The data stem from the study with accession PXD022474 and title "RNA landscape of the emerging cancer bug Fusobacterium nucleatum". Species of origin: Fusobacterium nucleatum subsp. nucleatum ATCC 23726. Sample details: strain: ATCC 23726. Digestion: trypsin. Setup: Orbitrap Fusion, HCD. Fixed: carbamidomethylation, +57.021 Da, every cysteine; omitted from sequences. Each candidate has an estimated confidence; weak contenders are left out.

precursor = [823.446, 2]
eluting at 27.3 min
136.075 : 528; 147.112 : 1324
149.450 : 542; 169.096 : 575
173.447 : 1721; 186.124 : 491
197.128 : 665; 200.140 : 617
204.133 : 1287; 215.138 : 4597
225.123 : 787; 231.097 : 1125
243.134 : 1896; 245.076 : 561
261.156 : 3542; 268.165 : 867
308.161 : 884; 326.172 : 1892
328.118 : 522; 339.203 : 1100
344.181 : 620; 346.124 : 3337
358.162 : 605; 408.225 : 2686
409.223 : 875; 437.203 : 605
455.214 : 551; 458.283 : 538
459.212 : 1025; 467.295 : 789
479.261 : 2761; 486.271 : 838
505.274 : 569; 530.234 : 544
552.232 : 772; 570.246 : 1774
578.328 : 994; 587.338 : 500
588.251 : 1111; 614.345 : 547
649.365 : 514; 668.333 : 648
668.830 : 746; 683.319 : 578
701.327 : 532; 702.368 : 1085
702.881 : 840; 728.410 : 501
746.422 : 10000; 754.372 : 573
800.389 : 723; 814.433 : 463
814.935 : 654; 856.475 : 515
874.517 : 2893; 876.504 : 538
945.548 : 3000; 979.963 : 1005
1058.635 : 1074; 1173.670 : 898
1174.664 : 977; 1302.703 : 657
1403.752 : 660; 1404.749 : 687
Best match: ELTEDLAKPAVAFGGK
Certainty: 0.50
Other contenders: ELTEDIAKPAVAFGGK, probability 0.50
I/L variants: identical fragment masses.
Precursor neutral mass: 1644.877 Da
Assignments for the leading candidate: 147.112 is y1 | 169.096 is internal PA | 186.124 is y2-H2O | 200.140 is internal AK | 204.133 is y2 | 215.138 is a2 | 225.123 is b2-H2O | 231.097 is internal TE | 243.134 is b2 | 245.076 is internal ED | 261.156 is y3 | 268.165 is internal PAV | 326.172 is b3-H2O | 339.203 is internal PAVA | 344.181 is b3 | 346.124 is internal TED | 358.162 is internal EDL | 408.225 is y4 | 455.214 is b4-H2O | 479.261 is y5 | 486.271 is internal PAVAF | 570.246 is b5-H2O | 578.328 is y6 | 587.338 is y12^2 | 588.251 is b5 | 649.365 is y7 | 683.319 is b6-H2O | 701.327 is b6 | 746.422 is y8 | 754.372 is b7-H2O | 814.433 is precursor-H2O^2 | 814.935 is precursor-NH3^2 | 874.517 is y9 | 945.548 is y10 | 1058.635 is y11 | 1173.670 is y12 | 1174.664 is y12 isotope | 1302.703 is y13 | 1403.752 is y14 | 1404.749 is y14 isotope